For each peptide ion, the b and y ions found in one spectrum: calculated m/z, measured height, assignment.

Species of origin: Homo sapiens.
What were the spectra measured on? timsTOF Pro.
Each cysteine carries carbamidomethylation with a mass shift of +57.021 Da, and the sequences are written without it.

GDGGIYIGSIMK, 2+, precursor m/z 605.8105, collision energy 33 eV
278.153 462 y2
287.099 636 b4
391.237 373 y3
400.183 487 b5
478.269 567 y4
535.291 422 y5
563.246 353 b6
648.375 611 y6
811.438 999 y7
924.522 467 y8
981.544 323 y9
1038.565 447 y10

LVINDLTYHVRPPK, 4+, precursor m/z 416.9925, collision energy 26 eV
326.244 659 b3
341.218 652 y3
367.227 934 y6 2+
497.319 652 y4
499.283 688 y8 2+
555.314 999 b5
596.388 775 y5
733.447 666 y6
896.510 478 y7

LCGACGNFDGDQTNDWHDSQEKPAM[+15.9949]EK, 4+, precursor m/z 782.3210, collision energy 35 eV
274.122 500 b2
331.143 590 b3
562.211 337 b5
591.281 311 y5
719.376 655 y6
733.276 357 b7
751.341 636 y12 2+
808.854 999 y13 2+
848.418 370 y7
865.876 396 y14 2+
880.344 337 b8
916.399 967 y15 2+
976.477 564 y8
980.429 908 y16 2+
995.371 58 b9
1037.942 487 y17 2+
1052.392 279 b10
1063.509 318 y9
1066.453 493 y18 2+
1123.966 655 y19 2+
1167.419 474 b11
1178.536 389 y10
1315.595 402 y11

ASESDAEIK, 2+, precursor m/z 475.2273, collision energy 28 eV
288.119 631 b3
389.239 850 y3
490.178 780 b5
791.378 806 y7
878.410 999 y8

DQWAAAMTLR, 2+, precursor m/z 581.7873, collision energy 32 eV
389.251 312 y3
430.172 590 b3
501.209 229 b4
520.291 356 y4
591.328 453 y5
662.365 794 y6
733.403 595 y7
919.482 999 y8

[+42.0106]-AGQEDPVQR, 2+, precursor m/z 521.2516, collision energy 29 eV
303.178 414 y2
402.246 323 y3
428.178 283 b4
499.299 999 y4
614.326 309 y5
743.368 752 y6
871.427 447 y7
928.448 229 y8

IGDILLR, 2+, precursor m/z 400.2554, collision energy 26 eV
286.140 311 b3
288.203 252 y2
399.224 207 b4
401.287 418 y3
514.371 377 y4
629.398 491 y5
686.420 999 y6

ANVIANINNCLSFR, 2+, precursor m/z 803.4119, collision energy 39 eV
186.087 211 b2
285.156 886 b3
322.187 619 y2
398.240 464 b4
409.219 999 y3
469.277 767 b5
522.303 338 y4
583.320 676 b6
682.334 492 y5
696.404 542 b7
796.377 514 y6
910.420 753 y7
924.490 317 b9
1023.504 844 y8
1137.547 661 y9
1208.584 485 y10
1321.668 338 y11

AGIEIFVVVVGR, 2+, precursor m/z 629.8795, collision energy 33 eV
371.193 342 b4
430.277 267 y4
484.277 183 b5
529.346 543 y5
628.414 288 y6
631.345 192 b6
730.413 420 b7
775.482 999 y7
829.482 96 b8
888.567 336 y8
1017.609 312 y9
1187.715 162 y11

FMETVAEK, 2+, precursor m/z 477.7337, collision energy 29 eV
347.193 277 y3
446.261 233 y4
509.206 706 b4
547.309 999 y5
676.351 237 y6
807.392 397 y7

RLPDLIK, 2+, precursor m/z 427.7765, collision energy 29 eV
260.197 181 y2
270.192 71 b2
367.245 73 b3
373.281 91 y3
482.272 259 b4
488.308 61 y4
585.361 63 y5
595.356 999 b5
698.445 65 y6
708.440 221 b6

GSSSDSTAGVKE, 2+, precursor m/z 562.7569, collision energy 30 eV
276.155 632 y2
375.224 382 y3
432.245 999 y4
503.282 734 y5
604.330 780 y6
691.362 390 y7
806.389 718 y8
893.421 788 y9
980.453 765 y10